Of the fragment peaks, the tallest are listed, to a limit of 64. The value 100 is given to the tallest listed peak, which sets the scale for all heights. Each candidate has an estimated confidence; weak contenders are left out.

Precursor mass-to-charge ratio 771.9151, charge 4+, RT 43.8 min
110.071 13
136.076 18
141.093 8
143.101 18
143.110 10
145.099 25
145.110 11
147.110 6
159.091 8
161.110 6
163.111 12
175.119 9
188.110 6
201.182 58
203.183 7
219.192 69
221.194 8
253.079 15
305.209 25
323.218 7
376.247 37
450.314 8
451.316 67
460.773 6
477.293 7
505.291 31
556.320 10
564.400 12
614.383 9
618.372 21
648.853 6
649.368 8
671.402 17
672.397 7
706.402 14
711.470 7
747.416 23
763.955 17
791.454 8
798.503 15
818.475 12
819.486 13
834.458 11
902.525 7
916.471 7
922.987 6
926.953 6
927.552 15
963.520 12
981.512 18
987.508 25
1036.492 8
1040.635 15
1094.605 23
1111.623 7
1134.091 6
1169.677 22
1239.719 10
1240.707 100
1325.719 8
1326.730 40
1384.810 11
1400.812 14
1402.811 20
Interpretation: [iTRAQ8plex]-TATAGLTVNVEDRPDEPPVFGYK[iTRAQ8plex] (high)
Formula: C124[13C]14H218N34[15N]2O43
Theoretical neutral mass: 3083.6389 Da
Mass error: -2.5 ppm
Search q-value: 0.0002
Fragment matches: 1240.707 is y8, 451.316 is y1, 987.508 is b16^2+, 305.209 is cleaved tag, 1094.605 is y7-17, 136.076 is immonium Y, 671.402 is y3, 706.402 is b5, 819.486 is b6, 818.475 is y4, 556.320 is y7^2+, 614.383 is y2, 902.525 is b7-18, 477.293 is b2, 922.987 is b15^2+, 1134.091 is b19^2+

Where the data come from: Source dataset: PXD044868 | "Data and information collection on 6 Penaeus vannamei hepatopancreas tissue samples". organism=Penaeus vannamei. Sample details: material: hepatopancreas; treatment: white spot syndrome virus infection; time: 12 h post infection. For digestion, trypsin was used. Source instrument: Q Exactive HF.